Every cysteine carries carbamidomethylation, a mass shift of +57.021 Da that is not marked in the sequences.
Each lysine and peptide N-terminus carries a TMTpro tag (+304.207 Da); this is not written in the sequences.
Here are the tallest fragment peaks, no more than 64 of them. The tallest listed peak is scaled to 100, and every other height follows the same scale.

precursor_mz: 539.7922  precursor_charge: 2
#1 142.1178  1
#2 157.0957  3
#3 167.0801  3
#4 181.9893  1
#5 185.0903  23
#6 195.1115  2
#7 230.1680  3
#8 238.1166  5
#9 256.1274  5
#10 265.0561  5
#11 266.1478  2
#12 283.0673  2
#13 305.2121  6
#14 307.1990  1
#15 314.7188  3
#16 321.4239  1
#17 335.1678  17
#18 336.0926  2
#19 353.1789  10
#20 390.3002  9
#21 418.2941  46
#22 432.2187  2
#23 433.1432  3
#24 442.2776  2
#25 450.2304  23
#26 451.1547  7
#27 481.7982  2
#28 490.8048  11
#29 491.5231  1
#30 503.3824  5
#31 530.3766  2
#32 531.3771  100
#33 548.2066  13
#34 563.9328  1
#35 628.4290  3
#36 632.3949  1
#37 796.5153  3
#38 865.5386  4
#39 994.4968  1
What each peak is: 185.0903: y2-H3PO4, 195.1115: PP internal, 256.1274: y3-H3PO4, 265.0561: y2-H2O, 266.1478: PPA internal, 283.0673: y2, 305.2121: whole tag, 336.0926: y3-H2O, 353.1789: y4-H3PO4, 390.3002: a1, 418.2941: b1, 433.1432: y4-H2O, 450.2304: y5-H3PO4, 451.1547: y4, 490.8048: precursor-H3PO4 2+, 503.3824: a2, 531.3771: b2, 548.2066: y5, 628.4290: b3, 796.5153: b5, 865.5386: b6-H3PO4
Possible identities:
1. LLPPAS[Phospho]P	65%
2. LIPPAS[Phospho]P	30%
Leucine and isoleucine cannot be told apart here.

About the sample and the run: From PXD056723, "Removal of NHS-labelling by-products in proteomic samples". Species in the dataset: Homo sapiens and Bos taurus. Recorded for this sample: strain: Expi293; material: cell line tryptic peptides; treatment: pooled quench conditions; extract: phosphopeptide enriched (Zr IMAC); pooled channels: Tris, hydroxylamine, methylamine quench. Protease used: trypsin. Data were collected with HCD fragmentation on Orbitrap Ascend.